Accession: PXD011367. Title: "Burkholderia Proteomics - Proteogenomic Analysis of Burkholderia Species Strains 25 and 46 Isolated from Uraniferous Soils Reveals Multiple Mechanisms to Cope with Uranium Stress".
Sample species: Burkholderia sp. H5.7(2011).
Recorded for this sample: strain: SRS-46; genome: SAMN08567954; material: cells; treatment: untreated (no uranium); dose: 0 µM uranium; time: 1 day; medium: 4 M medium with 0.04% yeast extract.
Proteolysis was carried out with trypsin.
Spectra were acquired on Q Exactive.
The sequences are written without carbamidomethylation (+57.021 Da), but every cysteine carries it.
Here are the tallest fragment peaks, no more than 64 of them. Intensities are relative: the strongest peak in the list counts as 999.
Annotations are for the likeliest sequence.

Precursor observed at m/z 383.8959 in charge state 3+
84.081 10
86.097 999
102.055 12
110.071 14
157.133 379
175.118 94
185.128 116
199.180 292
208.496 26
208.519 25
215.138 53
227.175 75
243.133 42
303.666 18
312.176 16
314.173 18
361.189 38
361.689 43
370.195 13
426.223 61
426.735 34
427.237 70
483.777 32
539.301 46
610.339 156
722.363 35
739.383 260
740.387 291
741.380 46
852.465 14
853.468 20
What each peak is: 86.097 imm. L/I, 157.133 a2, 199.180 internal LL-CO, 739.383 y6, 610.339 y5, 185.128 b2, 175.118 y1, 227.175 internal LL, 426.223 y3, 215.138 internal IE-CO, 539.301 y4, 243.133 internal IE, 361.189 y6-H2O²⁺, 722.363 y6-NH3, 426.735 y7²⁺, 314.173 internal IEA, 312.176 y2, 852.465 y7, 110.071 imm. H, 370.195 y6²⁺, 102.055 imm. E
Possible peptides:
1) ALLIEALNHR (prob. 99%)
PTMs: none; Calculated mass: 1148.6666 Da; Bond coverage: 8 of 9; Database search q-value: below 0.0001; Precursor neutral mass: 1148.666 Da; Residues the ladder does not order: A1-L2